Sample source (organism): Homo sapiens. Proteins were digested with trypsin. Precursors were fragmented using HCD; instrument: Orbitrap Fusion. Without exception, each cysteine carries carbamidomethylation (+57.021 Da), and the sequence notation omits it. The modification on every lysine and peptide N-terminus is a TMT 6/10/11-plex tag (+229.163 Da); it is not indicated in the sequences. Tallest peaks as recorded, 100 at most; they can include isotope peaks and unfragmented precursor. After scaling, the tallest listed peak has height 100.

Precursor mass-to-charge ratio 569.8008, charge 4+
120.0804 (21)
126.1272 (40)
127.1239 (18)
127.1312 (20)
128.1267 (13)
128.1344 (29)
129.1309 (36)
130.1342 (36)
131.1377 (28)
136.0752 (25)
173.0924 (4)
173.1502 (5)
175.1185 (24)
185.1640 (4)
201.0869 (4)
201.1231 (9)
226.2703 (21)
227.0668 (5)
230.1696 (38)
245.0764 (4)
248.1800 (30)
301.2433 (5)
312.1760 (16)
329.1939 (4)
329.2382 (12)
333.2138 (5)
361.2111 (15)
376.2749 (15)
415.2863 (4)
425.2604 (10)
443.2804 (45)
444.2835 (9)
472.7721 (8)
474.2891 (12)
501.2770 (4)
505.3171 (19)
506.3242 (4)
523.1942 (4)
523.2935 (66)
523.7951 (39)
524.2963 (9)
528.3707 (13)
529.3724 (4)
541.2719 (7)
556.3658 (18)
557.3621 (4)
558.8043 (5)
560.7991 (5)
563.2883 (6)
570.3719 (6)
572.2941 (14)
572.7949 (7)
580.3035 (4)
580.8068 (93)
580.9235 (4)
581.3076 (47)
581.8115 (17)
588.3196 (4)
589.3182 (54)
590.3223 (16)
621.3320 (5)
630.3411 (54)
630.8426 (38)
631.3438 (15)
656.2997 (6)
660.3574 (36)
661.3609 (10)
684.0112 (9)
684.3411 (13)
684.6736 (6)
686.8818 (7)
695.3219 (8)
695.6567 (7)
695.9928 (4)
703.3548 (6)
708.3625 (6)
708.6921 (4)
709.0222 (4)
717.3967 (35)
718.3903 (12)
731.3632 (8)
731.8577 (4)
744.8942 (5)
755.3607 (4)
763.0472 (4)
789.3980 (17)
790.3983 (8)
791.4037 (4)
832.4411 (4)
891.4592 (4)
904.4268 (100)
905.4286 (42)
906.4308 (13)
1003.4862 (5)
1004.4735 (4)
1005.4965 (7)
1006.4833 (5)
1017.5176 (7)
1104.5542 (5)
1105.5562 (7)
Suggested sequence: MLDAEDIVN(deam)TARPDEK - 0.99
Formula: C91[13C]8H164N22[15N]2O34S
Calculated mass: 2275.1772 Da
From protein: Alpha-actinin-4 (ACTN4, O43707)
Position in protein: 240-255
Precursor neutral mass: 2275.174 Da
Ion assignments:
126.1272,tag reporter
127.1239,tag reporter
127.1312,tag reporter
128.1267,tag reporter
128.1344,tag reporter
129.1309,tag reporter
130.1342,tag reporter
131.1377,tag reporter
173.0924,internal-TA
201.0869,internal-AE
227.0668,internal-ED-H2O
230.1696,tag ion
245.0764,internal-ED
329.1939,internal-TAR
333.2138,a1
361.2111,b1
376.2749,y1
472.7721,y6(2+)
474.2891,b2
505.3171,y2
506.3242,y2 isotope
523.2935,y7(2+)
523.7951,y7(2+) isotope
524.2963,y7(2+) 2nd isotope
563.2883,y13(3+)
572.2941,y8-NH3(2+)
572.7949,y8-NH3(2+) isotope
580.8068,y8(2+)
581.3076,y8(2+) isotope
581.8115,y8(2+) 2nd isotope
589.3182,b3
590.3223,b3 isotope
621.3320,y9-H2O(2+)
630.3411,y9(2+)
630.8426,y9(2+) isotope
631.3438,y9(2+) 2nd isotope
660.3574,b4
661.3609,b4 isotope
686.8818,y10(2+)
717.3967,y4
789.3980,b5
790.3983,b5 isotope
791.4037,b5 2nd isotope
904.4268,b6
905.4286,b6 isotope
906.4308,b6 2nd isotope
1017.5176,b7